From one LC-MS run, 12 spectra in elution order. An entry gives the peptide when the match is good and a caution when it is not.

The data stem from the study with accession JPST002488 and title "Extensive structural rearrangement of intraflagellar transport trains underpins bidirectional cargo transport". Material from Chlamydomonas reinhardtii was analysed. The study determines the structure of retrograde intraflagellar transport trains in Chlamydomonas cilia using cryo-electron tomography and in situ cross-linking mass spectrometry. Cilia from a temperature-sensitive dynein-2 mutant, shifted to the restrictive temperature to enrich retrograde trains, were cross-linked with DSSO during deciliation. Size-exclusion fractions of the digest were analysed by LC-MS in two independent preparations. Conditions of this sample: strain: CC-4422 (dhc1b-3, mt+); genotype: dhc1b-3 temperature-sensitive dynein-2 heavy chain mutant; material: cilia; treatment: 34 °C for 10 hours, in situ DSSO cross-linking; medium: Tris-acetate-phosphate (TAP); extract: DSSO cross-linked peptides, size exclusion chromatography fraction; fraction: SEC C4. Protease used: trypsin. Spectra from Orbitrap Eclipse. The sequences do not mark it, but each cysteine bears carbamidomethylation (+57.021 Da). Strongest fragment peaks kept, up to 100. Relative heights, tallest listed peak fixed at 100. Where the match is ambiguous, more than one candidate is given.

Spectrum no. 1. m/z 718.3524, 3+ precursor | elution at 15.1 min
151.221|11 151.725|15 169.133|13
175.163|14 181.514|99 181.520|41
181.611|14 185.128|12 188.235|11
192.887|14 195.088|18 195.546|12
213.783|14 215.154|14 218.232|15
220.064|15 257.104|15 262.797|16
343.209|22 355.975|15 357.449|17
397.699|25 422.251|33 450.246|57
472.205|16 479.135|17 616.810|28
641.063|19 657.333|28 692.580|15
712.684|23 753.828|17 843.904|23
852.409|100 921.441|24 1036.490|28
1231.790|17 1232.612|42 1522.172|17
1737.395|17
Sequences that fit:
  ALAGHPASSEPVGGQHGGAEAPR, very likely
Calculated mass: 2152.0410 Da; Cleavages seen: 7 of 22; Protein: Uncharacterized protein (CHLRE_06g310400v5, A0A2K3DRS7); Location: 621-643; Taxon: Chlamydomonas reinhardtii; Neutral mass: 2152.035 Da
Ion assignments: 852.409 (y18^2), 450.246 (b5), 1232.612 (y13), 422.251 (a5), 616.810 (y13^2), 657.333 (y7), 1036.490 (y11), 397.699 (y8^2), 921.441 (b10), 712.684 (parent-17^3), 343.209 (y3), 195.088 (internal GH), 472.205 (internal PASSE), 185.128 (b2)

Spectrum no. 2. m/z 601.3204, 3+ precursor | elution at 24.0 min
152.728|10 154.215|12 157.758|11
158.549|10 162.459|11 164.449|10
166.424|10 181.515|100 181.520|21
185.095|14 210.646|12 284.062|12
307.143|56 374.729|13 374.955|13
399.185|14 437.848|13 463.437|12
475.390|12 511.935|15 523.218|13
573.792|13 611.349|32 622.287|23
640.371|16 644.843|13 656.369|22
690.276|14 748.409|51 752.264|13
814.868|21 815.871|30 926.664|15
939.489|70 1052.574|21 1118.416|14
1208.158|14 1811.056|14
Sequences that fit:
  LRVESAPADLKVTDCK, very likely
Calculated mass: 1800.9404 Da; Cleavages seen: 6 of 15; Protein: glutaredoxin-dependent peroxiredoxin (CHLRE_02g080900v5, A8I7V2); Location: 196-211; Taxon: Chlamydomonas reinhardtii; Neutral mass: 1800.939 Da
Ion assignments: 939.489 (b9), 307.143 (y2), 748.409 (b14^2), 622.287 (y5), 656.369 (b6), 1052.574 (b10), 640.371 (b12^2), 523.218 (y4), 573.792 (y10^2)

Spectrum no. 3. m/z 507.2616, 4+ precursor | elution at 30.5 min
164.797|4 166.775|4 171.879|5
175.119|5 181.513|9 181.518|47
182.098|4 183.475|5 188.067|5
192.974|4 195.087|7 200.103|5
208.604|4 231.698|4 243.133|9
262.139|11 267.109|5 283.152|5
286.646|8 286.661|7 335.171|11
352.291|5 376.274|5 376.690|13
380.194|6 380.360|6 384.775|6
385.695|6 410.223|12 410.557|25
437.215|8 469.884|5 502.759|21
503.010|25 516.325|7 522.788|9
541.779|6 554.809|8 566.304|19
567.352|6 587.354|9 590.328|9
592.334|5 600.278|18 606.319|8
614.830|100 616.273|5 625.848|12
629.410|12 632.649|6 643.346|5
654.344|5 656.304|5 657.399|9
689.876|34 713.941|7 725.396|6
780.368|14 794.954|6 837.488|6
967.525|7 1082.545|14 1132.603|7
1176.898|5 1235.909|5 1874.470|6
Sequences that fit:
  IEHGYPTPSLGRDEVLDK, very likely
Calculated mass: 2025.0167 Da; Cleavages seen: 8 of 17; Neutral mass: 2025.017 Da
Ion assignments: 614.830 (y11^2), 503.010 (parent-17^4), 502.759 (parent-18^4), 566.304 (y10^2), 600.278 (b5), 780.368 (b7-18), 410.223 (y11^3), 262.139 (y2), 243.133 (b2), 522.788 (y9^2), 437.215 (b4), 606.319 (y11-17^2), 380.194 (b3)

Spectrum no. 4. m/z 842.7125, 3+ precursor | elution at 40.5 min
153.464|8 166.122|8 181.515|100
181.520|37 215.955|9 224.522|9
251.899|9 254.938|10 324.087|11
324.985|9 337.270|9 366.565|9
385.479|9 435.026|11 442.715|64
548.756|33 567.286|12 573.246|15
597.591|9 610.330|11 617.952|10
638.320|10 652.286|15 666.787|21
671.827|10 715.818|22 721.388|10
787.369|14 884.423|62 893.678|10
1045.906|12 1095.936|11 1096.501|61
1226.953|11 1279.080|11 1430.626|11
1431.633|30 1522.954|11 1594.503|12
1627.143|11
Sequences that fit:
  RDPGLASCQCWVPDPPGSNEQR, toss-up
Neutral mass: 2525.116 Da
Ion assignments: 442.715 (y8^2), 884.423 (y8), 1096.501 (y10), 548.756 (y10^2), 715.818 (b12^2), 573.246 (b10^2), 787.369 (y7), 1430.626 (b12), 610.330 (b6)

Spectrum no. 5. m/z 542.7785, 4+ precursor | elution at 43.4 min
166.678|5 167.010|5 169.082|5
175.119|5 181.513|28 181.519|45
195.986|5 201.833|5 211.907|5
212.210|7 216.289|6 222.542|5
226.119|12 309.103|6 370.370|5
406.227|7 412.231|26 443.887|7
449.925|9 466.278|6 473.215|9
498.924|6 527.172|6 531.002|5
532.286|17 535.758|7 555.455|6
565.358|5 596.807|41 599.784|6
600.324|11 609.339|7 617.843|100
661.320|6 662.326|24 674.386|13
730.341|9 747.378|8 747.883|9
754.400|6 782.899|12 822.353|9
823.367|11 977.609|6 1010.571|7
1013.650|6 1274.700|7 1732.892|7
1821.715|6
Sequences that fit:
  QFNTIAGLMEGTARPDYKR, very likely
Calculated mass: 2167.0844 Da; Cleavages seen: 7 of 18; Neutral mass: 2167.085 Da
Ion assignments: 596.807 (y10^2), 662.326 (y11^2), 532.286 (y9^2), 782.899 (y14^2), 473.215 (b4-18), 747.883 (y13^2+i), 747.378 (y13^2), 466.278 (y3), 175.119 (y1)

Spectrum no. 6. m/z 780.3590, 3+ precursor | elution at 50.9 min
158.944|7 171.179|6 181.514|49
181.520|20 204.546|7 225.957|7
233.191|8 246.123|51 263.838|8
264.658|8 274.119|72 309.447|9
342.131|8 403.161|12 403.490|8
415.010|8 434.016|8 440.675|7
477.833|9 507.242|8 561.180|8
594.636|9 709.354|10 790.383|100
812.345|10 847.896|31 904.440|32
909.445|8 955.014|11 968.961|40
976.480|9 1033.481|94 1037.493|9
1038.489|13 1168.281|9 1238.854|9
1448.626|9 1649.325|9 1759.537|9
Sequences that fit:
  SWEELDPSTEKEDEYGLGVR, very likely
Calculated mass: 2338.0601 Da; Cleavages seen: 6 of 19; Protein: Coatomer subunit gamma (CHLRE_06g310750v5, A0A2K3DRN1); Location: 796-815; Taxon: Chlamydomonas reinhardtii; Neutral mass: 2338.055 Da
Ion assignments: 790.383 (y14^2), 1033.481 (y18^2), 274.119 (b2), 246.123 (a2), 968.961 (y17^2), 904.440 (y16^2), 847.896 (y15^2), 403.161 (b3), 1037.493 (y9)

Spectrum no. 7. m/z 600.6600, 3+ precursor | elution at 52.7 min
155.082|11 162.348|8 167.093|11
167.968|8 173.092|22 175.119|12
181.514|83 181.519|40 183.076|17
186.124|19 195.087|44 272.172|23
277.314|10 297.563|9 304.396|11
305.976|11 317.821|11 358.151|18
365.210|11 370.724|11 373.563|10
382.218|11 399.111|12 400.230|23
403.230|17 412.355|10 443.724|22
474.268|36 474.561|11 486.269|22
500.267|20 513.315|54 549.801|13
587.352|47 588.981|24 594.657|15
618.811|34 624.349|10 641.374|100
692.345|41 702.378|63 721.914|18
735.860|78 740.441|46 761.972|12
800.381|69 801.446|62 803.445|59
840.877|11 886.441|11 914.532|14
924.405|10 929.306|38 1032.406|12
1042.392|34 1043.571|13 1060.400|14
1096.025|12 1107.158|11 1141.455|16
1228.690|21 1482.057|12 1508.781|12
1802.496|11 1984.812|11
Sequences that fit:
  GHYTIGKEIVDLALDR, near certain
Calculated mass: 1798.9577 Da; Cleavages seen: 11 of 15; Neutral mass: 1798.958 Da
Ion assignments: 702.378 (y6), 801.446 (y7), 803.445 (y14^2), 587.352 (y5), 195.087 (b2), 474.268 (y4), 443.724 (b8^2), 1228.690 (y11), 500.267 (b9^2), 721.914 (y13^2), 358.151 (b3), 403.230 (y3), 594.657 (parent-18^3), 914.532 (y8), 549.801 (b10^2), 1043.571 (y9), 175.119 (y1), 886.441 (b8), 167.093 (a2)

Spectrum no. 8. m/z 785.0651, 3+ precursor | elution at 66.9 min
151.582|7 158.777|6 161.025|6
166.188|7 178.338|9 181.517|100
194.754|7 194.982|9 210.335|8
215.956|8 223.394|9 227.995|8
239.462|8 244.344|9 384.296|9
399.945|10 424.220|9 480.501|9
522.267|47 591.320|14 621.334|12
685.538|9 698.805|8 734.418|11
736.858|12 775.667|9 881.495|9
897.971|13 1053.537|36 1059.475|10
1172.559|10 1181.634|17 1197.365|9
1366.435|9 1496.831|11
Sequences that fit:
  (-17.03)-QFDGKGTLDNIKGDFLVPSYR, very likely
Calculated mass: 2352.1750 Da; Cleavages seen: 8 of 20; Protein: Uncharacterized protein (CHLRE_09g396213v5, A8J0E4); Location: 178-198; Taxon: Chlamydomonas reinhardtii; Neutral mass: 2352.173 Da
Ion assignments: 522.267 (y4), 1053.537 (y9), 1181.634 (y10), 591.320 (y10^2), 897.971 (y16^2), 736.858 (b14^2), 621.334 (y5), 734.418 (y6), 1059.475 (b10), 1172.559 (b11), 881.495 (y7)

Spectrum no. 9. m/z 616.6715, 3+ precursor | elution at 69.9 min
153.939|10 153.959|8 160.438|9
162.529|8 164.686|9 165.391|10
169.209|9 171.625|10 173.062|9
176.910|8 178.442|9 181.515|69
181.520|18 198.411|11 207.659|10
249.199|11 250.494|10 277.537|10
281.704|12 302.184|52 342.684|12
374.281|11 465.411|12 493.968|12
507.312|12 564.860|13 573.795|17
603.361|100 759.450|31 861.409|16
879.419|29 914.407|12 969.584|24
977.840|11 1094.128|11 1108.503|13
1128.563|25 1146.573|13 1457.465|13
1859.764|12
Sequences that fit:
  EGLDEHVVPIGVPAFLR, very likely
Calculated mass: 1846.9941 Da; Cleavages seen: 4 of 16; Protein: Protein kinase domain-containing protein (CHLRE_09g393650v5, A0A2K3DDD0); Location: 368-384; Taxon: Chlamydomonas reinhardtii; Neutral mass: 1846.993 Da
Ion assignments: 603.361 (y5), 302.184 (y5^2), 759.450 (y7), 879.419 (b8), 1128.563 (b11-18), 969.584 (y9), 573.795 (b11^2), 861.409 (b8-18), 1146.573 (b11)

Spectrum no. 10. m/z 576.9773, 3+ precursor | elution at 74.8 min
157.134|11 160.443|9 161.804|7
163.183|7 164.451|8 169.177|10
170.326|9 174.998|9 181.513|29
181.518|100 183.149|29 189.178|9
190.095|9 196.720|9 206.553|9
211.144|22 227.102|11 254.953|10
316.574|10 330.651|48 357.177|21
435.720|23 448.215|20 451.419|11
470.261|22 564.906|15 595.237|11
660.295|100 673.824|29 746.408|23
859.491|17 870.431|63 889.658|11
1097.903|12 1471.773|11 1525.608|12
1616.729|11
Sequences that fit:
  LDQLIYIPLPDEGSR, very likely
Calculated mass: 1727.9094 Da; Cleavages seen: 6 of 14; Protein: Uncharacterized protein (CHLRE_06g269950v5, A8HW56); Location: 646-660; Taxon: Chlamydomonas reinhardtii; Neutral mass: 1727.910 Da
Ion assignments: 660.295 (y6), 870.431 (y8), 330.651 (y6^2), 183.149 (internal IP-28), 746.408 (b6), 435.720 (y8^2), 470.261 (b4), 211.144 (internal IP), 357.177 (b3), 448.215 (y4), 859.491 (b7)

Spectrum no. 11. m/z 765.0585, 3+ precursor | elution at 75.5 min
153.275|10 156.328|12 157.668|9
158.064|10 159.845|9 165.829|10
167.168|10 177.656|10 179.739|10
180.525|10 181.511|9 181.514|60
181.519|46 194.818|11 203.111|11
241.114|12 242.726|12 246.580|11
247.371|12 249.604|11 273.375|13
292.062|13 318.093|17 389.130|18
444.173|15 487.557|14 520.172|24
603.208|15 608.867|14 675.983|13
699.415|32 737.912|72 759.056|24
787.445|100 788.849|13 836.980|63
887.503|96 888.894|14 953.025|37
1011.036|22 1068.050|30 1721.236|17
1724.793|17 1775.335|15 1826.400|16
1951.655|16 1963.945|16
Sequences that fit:
  ASDDMTVVPLFFRDPVQISR, very likely
Calculated mass: 2292.1573 Da; Cleavages seen: 7 of 19; Protein: Uncharacterized protein (CHLRE_02g077850v5, A0A2K3E0A7); Location: 634-653; Taxon: Chlamydomonas reinhardtii; Neutral mass: 2292.154 Da
Ion assignments: 787.445 (y13^2), 887.503 (y15^2), 737.912 (y12^2), 836.980 (y14^2), 953.025 (y16^2), 699.415 (y6), 1068.050 (y18^2), 759.056 (parent-18^3), 520.172 (b5), 389.130 (b4), 318.093 (internal SDD), 603.208 (b6-18)

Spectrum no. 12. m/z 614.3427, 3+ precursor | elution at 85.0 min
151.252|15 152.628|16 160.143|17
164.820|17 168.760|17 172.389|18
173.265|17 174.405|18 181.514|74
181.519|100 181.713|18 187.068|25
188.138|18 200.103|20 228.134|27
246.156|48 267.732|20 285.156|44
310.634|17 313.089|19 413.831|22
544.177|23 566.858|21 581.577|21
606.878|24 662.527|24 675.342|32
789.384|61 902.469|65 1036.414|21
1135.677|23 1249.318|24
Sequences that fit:
  AVNILSDILLNSNLDAR, very likely
Calculated mass: 1840.0054 Da; Cleavages seen: 5 of 16; Protein: mitochondrial processing peptidase (CHLRE_12g523850v5, A8J5P7); Location: 155-171; Taxon: Chlamydomonas reinhardtii; Neutral mass: 1840.006 Da
Ion assignments: 902.469 (y8), 789.384 (y7), 246.156 (y2), 285.156 (b3), 675.342 (y6)